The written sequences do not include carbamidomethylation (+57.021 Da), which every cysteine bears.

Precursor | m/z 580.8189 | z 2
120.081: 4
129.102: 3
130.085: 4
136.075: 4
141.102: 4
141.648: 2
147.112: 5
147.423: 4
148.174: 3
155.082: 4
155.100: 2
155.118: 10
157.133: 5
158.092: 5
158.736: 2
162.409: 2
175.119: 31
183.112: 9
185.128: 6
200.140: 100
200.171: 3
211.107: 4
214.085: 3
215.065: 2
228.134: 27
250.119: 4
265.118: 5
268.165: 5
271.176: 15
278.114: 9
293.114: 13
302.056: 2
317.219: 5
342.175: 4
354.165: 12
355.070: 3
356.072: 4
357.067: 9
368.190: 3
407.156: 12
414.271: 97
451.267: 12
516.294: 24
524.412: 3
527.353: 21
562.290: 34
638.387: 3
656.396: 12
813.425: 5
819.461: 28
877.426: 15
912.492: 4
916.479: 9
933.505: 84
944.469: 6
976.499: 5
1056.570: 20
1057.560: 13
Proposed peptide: NINYEIPGLK
Probability: 99%
Other candidates: nothing close
Elemental formula: C53H85N13O16 | Calculated mass: 1159.6237 Da | Share of listed intensity explained: 62% | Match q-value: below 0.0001 | Observed mass: 1159.623 Da
Assigned peaks:
y1-H2O	129.102
y1-NH3	130.085
imm. Y	136.075
y1	147.112
internal-PG	155.082
a2	200.140
b2-NH3	211.107
b2	228.134
internal-NY-CO	250.119
internal-YE-CO	265.118
internal-IPG	268.165
internal-NY	278.114
internal-YE	293.114
y3	317.219
b3	342.175
internal-NYE	407.156
y4	414.271
y5	527.353
y6-H2O	638.387
y6	656.396
y7	819.461
y8-NH3	916.479
y8	933.505

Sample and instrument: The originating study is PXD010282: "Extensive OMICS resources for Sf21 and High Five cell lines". The study covers Spodoptera frugiperda and Trichoplusia ni. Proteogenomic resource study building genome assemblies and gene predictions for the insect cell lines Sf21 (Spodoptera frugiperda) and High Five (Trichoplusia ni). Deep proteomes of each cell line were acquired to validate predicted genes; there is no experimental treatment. The sample: strain: High Five; material: cells; extract: tryptic peptides, high pH reversed-phase prefractionated; method: MaxQuant Andromeda peak list, HCD FTMS. The sample was digested using trypsin. Where isotope peaks gave a fragment's charge, it was converted to its singly charged m/z.